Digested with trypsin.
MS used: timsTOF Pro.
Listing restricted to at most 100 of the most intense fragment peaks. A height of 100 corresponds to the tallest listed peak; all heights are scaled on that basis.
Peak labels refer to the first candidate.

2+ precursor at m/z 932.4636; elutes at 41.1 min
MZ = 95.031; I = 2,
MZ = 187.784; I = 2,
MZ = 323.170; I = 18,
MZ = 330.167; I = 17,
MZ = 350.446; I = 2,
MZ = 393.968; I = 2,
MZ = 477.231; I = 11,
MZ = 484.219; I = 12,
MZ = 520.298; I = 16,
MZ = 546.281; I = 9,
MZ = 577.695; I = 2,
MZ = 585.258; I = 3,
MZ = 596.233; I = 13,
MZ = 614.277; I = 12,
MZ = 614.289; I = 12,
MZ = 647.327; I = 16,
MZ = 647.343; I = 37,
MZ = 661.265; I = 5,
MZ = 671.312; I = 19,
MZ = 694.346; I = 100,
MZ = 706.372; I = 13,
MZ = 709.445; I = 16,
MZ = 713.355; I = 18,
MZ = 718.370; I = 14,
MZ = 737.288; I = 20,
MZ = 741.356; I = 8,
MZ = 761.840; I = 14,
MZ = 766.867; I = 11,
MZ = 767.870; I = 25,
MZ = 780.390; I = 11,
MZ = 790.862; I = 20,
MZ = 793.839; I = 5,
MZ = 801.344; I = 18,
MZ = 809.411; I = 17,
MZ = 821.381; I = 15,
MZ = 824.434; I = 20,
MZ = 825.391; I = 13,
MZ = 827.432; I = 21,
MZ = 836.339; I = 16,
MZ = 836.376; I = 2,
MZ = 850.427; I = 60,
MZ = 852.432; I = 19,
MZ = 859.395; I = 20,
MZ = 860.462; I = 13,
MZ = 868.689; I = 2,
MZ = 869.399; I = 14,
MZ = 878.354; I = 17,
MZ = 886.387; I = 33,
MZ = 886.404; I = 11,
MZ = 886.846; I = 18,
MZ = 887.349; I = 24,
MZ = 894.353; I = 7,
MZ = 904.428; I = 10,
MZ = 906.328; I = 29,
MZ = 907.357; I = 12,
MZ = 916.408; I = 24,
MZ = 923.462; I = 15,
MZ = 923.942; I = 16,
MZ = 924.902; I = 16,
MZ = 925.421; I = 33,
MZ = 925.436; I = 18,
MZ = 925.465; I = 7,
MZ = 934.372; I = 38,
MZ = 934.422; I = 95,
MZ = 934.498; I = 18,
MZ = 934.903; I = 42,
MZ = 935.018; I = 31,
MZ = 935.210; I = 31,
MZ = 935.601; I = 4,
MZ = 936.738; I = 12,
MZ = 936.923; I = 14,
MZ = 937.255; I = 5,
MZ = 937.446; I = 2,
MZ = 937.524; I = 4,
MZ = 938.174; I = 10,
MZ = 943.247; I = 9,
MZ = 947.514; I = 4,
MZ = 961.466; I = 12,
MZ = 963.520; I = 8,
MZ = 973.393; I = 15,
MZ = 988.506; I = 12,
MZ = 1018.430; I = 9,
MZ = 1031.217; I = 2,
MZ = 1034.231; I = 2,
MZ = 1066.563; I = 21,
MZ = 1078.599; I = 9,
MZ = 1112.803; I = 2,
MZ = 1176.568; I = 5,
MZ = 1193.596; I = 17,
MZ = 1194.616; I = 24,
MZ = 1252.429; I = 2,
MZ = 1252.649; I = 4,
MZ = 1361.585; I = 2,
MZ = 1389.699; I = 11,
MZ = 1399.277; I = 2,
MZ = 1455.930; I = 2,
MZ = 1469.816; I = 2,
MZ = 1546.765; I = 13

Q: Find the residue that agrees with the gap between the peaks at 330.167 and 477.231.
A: The difference is 147.064, which corresponds to phenylalanine (F), residue mass 147.068.

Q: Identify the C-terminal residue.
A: R, arginine.

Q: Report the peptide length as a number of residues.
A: 17 residues in total.

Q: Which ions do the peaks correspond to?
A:
y6	647.343
y7	718.370
y13^2	694.346
y15^2	824.434
b3	330.167
b4	477.231
b5	614.289
b6	671.312
b8	886.404
p-H2O^2	923.462
p-NH3^2	923.942

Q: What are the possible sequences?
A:
#1 SEIFHGQSFLATGSNLR (confidence 98%)

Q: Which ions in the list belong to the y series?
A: y6, y7, y13 and y15.